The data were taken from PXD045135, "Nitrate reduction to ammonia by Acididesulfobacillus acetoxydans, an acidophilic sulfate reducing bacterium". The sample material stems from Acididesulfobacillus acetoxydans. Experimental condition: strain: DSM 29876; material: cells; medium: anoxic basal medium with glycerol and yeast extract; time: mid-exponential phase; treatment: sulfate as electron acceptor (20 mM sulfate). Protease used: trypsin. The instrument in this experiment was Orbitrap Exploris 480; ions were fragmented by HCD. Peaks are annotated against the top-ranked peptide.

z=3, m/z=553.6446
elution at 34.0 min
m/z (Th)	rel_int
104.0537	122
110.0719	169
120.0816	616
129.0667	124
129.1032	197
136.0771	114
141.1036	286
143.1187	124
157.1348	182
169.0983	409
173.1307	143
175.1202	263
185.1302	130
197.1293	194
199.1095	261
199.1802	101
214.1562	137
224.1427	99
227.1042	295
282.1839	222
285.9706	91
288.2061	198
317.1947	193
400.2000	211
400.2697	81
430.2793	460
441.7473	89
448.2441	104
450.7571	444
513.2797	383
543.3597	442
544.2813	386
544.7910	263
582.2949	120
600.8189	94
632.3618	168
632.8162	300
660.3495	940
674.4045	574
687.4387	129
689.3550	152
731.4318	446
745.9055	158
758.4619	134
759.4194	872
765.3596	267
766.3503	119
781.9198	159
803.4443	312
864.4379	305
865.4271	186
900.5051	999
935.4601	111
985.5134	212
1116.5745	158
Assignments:
104.0537  imm(M)
120.0816  imm(F)
136.0771  b2(2+)
157.1348  int. IA-CO
175.1202  y1
185.1302  int. IA
197.1293  int. VP
199.1095  int. PE-CO
227.1042  int. PE
317.1947  y3
400.2000  b3
430.2793  y4
441.7473  y8-H2O(2+)
450.7571  y8(2+)
513.2797  b4
543.3597  y5
660.3495  b5
674.4045  y6
759.4194  b6
803.4443  y7
900.5051  y8
985.5134  b8
Match: RNEIFVPEMLIAAR
Estimated confidence: very high, 99%
Modified residues: none
Chemical formula: C74H123N21O20S
Error: +8.8 ppm
Matched intensity: 58%
Cleavages seen: 11 of 13
Source protein: Cobalamin (Vitamin B12)-binding domain protein (DEACI_1352, A0A8S0WN45)
Location: 53-66
Species: Acididesulfobacillus acetoxydans
Observed mass: 1657.912 Da